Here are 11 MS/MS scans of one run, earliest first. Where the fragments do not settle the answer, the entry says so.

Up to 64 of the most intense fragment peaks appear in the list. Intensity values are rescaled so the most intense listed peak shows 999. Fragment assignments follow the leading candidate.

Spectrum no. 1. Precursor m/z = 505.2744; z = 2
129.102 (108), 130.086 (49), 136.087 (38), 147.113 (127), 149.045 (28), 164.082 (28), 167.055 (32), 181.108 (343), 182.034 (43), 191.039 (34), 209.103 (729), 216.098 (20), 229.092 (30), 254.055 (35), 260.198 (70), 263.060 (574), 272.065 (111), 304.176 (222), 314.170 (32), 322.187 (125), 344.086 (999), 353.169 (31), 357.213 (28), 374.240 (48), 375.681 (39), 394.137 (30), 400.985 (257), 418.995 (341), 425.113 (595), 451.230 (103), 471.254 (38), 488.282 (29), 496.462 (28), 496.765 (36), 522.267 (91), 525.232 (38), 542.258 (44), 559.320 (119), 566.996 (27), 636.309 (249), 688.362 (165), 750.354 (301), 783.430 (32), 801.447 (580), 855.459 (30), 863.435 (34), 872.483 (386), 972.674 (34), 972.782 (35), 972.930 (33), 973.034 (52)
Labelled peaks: 147.113 [y1 +K] | 260.198 [y2 +L] | 374.240 [y3 +N] | 488.282 [y4 +N] | 559.320 [y5 +A] | 688.362 [y6 +E] | 801.447 [y7 +I] | 872.483 [y8 +A] | 209.103 [b2 +HA] | 322.187 [b3 +I] | 451.230 [b4 +E] | 522.267 [b5 +A] | 636.309 [b6 +N] | 750.354 [b7 +N] | 375.681 [b7(2+)] | 863.435 [b8 +L] | 129.102 [y1-H2O] | 130.086 [y1-NH3] | 357.213 [y3-NH3] | 471.254 [y4-NH3] | 783.430 [y7-H2O] | 855.459 [y8-NH3] | 304.176 [b3-H2O] | 181.108 [a2] | 496.765 [p-NH3(2+)] | 229.092 [internal NN] | 314.170 [internal AIE]
Proposed sequence: HAIEANNLK
Confidence in the match: confident
Calculated mass: 1008.5352 Da
Bonds covered: 8 of 8

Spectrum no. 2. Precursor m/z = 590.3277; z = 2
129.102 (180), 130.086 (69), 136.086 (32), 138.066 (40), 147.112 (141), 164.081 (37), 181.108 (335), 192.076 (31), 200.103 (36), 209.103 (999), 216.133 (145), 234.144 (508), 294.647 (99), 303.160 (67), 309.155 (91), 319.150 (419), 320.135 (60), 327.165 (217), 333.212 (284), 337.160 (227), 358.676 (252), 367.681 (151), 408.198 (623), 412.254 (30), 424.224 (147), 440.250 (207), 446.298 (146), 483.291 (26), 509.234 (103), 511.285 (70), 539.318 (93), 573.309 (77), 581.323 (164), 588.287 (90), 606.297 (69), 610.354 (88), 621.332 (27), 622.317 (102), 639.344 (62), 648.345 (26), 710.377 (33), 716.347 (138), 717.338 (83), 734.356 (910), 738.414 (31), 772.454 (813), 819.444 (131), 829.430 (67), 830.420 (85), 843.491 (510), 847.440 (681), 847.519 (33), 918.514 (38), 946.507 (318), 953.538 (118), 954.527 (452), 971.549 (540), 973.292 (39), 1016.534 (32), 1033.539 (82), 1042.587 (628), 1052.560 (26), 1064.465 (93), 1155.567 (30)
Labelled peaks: 147.112 [y1 +K] | 234.144 [y2 +S] | 333.212 [y3 +V] | 446.298 [y4 +I] | 772.454 [y7 +PTQ] | 843.491 [y8 +A] | 971.549 [y9 +Q] | 1042.587 [y10 +A] | 209.103 [b2 +HA] | 337.160 [b3 +Q] | 408.198 [b4 +A] | 606.297 [b6 +PT] | 734.356 [b7 +Q] | 367.681 [b7(2+)] | 847.440 [b8 +I] | 424.224 [b8(2+)] | 946.507 [b9 +V] | 1033.539 [b10 +S] | 129.102 [y1-H2O] | 130.086 [y1-NH3] | 216.133 [y2-H2O] | 953.538 [y9-H2O] | 954.527 [y9-NH3] | 319.150 [b3-H2O] | 320.135 [b3-NH3] | 588.287 [b6-H2O] | 294.647 [b6-H2O(2+)] | 716.347 [b7-H2O] | 358.676 [b7-H2O(2+)] | 829.430 [b8-H2O] | 830.420 [b8-NH3] | 181.108 [a2] | 819.444 [a8] | 918.514 [a9] | 581.323 [p-H2O(2+)] | 200.103 [internal AQ] | 309.155 [internal PTQ-H2O] | 327.165 [internal PTQ] | 440.250 [internal PTQI] | 539.318 [internal PTQIV]
Proposed sequence: HAQAPTQIVSK
Confidence in the match: confident
Calculated mass: 1178.6408 Da
Bonds covered: 9 of 10

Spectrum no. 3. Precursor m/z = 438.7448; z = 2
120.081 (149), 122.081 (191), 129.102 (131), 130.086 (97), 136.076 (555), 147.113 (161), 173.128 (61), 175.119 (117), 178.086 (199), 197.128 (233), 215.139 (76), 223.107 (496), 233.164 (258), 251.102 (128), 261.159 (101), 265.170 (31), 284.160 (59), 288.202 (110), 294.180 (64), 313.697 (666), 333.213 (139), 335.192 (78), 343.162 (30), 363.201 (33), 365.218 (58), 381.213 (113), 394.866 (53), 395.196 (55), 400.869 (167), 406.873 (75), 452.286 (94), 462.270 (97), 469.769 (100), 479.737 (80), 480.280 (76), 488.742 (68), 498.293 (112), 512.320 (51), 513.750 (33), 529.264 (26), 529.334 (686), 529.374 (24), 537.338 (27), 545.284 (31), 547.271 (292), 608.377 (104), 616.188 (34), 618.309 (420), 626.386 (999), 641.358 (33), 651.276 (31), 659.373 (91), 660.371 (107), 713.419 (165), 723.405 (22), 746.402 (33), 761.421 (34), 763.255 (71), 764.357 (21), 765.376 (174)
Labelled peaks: 147.113 [y1 +K] | 333.213 [y3 +SV] | 529.334 [y5 +PV] | 265.170 [y5(2+)] | 626.386 [y6 +P] | 313.697 [y6(2+)] | 713.419 [y7 +S] | 251.102 [b2 +YS] | 129.102 [y1-H2O] | 130.086 [y1-NH3] | 608.377 [y6-H2O] | 223.107 [a2] | 197.128 [internal PV] | 284.160 [internal PVS] | 294.180 [internal PPV] | 381.213 [internal SPPV] | 480.280 [internal PPVSV] | 136.076 [imm Y]
Proposed sequence: YSPPVSVK
Confidence in the match: confident
Calculated mass: 875.4753 Da
Bonds covered: 5 of 7

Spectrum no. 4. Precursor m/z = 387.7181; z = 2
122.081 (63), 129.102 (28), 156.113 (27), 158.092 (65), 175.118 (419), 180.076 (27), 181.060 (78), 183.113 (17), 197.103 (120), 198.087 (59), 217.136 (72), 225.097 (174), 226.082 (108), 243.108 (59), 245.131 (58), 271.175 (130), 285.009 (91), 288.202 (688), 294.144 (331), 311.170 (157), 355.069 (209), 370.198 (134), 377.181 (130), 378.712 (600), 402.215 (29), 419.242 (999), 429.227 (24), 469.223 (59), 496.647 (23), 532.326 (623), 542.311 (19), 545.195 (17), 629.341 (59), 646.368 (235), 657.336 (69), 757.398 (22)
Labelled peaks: no assignments
Proposed sequence: no confident match

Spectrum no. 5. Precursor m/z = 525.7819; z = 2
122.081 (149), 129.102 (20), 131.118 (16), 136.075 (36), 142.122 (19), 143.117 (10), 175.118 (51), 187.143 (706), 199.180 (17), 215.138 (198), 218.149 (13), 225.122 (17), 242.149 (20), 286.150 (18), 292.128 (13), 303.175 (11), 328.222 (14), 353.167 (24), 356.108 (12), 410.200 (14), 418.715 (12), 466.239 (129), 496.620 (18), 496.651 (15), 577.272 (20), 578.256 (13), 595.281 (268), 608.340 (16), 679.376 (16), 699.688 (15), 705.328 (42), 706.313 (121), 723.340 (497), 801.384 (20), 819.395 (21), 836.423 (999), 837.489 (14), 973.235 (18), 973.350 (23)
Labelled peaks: 175.118 [y1 +R] | 303.175 [y2 +Q] | 466.239 [y3 +Y] | 595.281 [y4 +E] | 723.340 [y5 +Q] | 836.423 [y6 +L] | 418.715 [y6(2+)] | 215.138 [b2 +TI] | 328.222 [b3 +L] | 286.150 [y2-NH3] | 577.272 [y4-H2O] | 578.256 [y4-NH3] | 705.328 [y5-H2O] | 706.313 [y5-NH3] | 353.167 [y5-H2O(2+)] | 819.395 [y6-NH3] | 410.200 [y6-NH3(2+)] | 187.143 [a2] | 242.149 [internal LQ] | 292.128 [internal YQ] | 136.075 [imm Y]
Proposed sequence: TILQEYQR
Confidence in the match: confident
Calculated mass: 1049.5506 Da
Bonds covered: 6 of 7

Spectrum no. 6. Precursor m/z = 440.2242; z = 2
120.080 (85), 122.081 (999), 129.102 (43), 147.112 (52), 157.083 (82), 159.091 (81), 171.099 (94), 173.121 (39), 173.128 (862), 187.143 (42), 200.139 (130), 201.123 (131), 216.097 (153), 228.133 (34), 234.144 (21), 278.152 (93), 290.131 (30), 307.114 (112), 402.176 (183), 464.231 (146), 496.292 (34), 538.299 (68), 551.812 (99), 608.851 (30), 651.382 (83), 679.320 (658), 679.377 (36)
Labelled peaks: 147.112 [y1 +K] | 278.152 [y2 +M] | 464.231 [y3 +W] | 679.320 [y5 +SQ] | 201.123 [b2 +SI] | 129.102 [y1-H2O] | 173.128 [a2] | 216.097 [internal SQ] | 402.176 [internal SQW] | 159.091 [imm W]
Proposed sequence: SISQWMK
Confidence in the match: leaning

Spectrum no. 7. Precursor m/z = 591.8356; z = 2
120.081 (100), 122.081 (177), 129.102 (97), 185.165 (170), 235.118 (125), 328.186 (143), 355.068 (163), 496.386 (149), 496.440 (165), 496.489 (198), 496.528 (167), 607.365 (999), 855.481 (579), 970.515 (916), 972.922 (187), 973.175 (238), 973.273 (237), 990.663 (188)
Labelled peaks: 607.365 [y5] | 855.481 [y7 +FT] | 970.515 [y8 +D] | 328.186 [b3 +VLD] | 185.165 [a2] | 235.118 [internal PH] | 120.081 [imm F]
Proposed sequence: VLDFTPHVVR
Confidence in the match: fairly confident
Calculated mass: 1181.6557 Da
Bonds covered: 3 of 9

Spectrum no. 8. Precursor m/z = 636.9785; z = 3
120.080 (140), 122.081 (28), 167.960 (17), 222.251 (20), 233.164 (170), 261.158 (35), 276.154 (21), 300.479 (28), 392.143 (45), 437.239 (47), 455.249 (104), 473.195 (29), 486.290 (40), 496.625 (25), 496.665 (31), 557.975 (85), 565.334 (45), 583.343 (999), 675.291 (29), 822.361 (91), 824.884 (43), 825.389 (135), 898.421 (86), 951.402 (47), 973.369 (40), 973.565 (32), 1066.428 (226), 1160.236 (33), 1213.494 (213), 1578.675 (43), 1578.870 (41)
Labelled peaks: 276.154 [y2 +EK] | 486.290 [y4 +PL] | 583.343 [y5 +P] | 824.884 [y14(2+)] | 898.421 [y15(2+) +F] | 261.158 [b2 +IF] | 565.334 [y5-H2O] | 951.402 [b8-NH3] | 233.164 [a2] | 392.143 [internal FDE] | 437.239 [internal PPLE] | 473.195 [internal NKDD] | 120.080 [imm F]
Proposed sequence: IFDEFTTNKDDPPLEK
Confidence in the match: fairly confident
Calculated mass: 1907.9153 Da
Bonds covered: 5 of 15

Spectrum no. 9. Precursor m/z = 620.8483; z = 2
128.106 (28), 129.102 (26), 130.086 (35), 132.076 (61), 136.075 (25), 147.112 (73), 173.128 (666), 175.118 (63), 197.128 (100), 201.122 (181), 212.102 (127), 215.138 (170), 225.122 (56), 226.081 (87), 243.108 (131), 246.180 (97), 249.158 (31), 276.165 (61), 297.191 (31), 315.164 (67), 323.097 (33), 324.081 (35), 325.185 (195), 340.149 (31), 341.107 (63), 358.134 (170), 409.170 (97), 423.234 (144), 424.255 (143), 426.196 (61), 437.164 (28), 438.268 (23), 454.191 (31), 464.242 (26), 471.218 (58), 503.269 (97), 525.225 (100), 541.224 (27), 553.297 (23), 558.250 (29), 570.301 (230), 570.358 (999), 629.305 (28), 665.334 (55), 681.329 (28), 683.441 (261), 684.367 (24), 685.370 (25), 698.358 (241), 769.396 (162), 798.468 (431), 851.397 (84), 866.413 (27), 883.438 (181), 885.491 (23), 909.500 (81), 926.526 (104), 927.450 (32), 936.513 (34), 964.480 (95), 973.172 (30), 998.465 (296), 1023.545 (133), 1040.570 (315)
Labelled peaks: 147.112 [y1 +K] | 246.180 [y2 +V] | 570.358 [y5 +PNI] | 683.441 [y6 +I] | 798.468 [y7 +D] | 926.526 [y8 +Q] | 1040.570 [y9 +N] | 201.122 [b2 +SI] | 315.164 [b3 +N] | 558.250 [b5 +QD] | 129.102 [y1-H2O] | 130.086 [y1-NH3] | 909.500 [y8-NH3] | 1023.545 [y9-NH3] | 426.196 [b4-NH3] | 541.224 [b5-NH3] | 173.128 [a2] | 212.102 [internal PN] | 243.108 [internal NQ] | 325.185 [internal IPN] | 358.134 [internal NQD] | 424.255 [internal PNIV] | 438.268 [internal IPNI] | 471.218 [internal INQD]
Proposed sequence: SINQDIPNIVK
Confidence in the match: confident
Calculated mass: 1239.6823 Da
Bonds covered: 7 of 10

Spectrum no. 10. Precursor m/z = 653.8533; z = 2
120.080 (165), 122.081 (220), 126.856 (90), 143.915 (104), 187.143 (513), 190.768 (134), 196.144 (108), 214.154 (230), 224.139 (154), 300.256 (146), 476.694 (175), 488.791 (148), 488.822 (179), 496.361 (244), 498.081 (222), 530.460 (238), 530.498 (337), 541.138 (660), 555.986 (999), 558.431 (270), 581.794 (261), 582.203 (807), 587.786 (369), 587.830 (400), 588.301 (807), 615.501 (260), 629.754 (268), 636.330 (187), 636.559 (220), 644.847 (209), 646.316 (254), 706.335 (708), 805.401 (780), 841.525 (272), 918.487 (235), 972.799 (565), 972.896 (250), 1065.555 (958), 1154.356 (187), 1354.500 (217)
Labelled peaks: 706.335 [y7] | 805.401 [y8 +V] | 918.487 [y9 +L] | 1065.555 [y10 +F] | 224.139 [b2-H2O] | 214.154 [a2] | 644.847 [p-H2O(2+)] | 120.080 [imm F]
Proposed sequence: QIFLVDSATNAK
Confidence in the match: fairly confident
Calculated mass: 1305.6929 Da
Bonds covered: 4 of 11

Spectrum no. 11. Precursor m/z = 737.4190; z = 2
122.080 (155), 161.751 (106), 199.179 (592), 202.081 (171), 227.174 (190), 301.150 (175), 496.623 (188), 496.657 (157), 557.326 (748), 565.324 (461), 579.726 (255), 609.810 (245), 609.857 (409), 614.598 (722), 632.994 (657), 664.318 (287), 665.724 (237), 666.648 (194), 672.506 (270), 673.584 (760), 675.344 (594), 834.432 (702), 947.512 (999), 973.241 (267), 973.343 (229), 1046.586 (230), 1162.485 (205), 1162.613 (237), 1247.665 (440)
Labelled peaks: 557.326 [y5] | 834.432 [y7 +YN] | 947.512 [y8 +L] | 1046.586 [y9 +V] | 1247.665 [y11 +SN] | 227.174 [b2 +LL] | 199.179 [a2] | 301.150 [internal SNV]
Proposed sequence: LLSNVLYNPELAK
Confidence in the match: fairly confident
Calculated mass: 1472.8239 Da
Bonds covered: 5 of 12

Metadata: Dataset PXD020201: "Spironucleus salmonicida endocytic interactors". The origin of the sample is Spironucleus salmonicida. Experimental condition: extract: native anti-HA co-immunoprecipitation eluate. The peptides result from digestion with trypsin. Data acquired on Orbitrap Fusion Lumos.